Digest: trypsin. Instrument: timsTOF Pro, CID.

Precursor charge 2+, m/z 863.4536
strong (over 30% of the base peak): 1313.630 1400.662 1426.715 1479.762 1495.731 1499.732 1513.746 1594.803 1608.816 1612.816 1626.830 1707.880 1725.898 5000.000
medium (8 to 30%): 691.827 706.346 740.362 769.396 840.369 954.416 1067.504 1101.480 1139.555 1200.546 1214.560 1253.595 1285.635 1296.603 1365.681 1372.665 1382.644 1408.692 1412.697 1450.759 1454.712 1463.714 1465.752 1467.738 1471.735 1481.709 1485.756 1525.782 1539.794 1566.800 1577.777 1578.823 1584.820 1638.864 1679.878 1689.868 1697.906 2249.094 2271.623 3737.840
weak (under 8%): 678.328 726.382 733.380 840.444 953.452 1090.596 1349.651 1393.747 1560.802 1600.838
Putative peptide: SLVNGVPW(ox)PQEATRR
Estimated probability: 0.30
Competing matches: SLVNGVP(ox)WPQEATRR 0.05
The peaks do not settle the modification site.
Peak assignments (first sequence): 1426.715 y12, 1525.782 y13, 1638.864 y14, 840.444 y7-NH3, 1139.555 y9-NH3, 1408.692 y12-H2O, 1725.898 precursor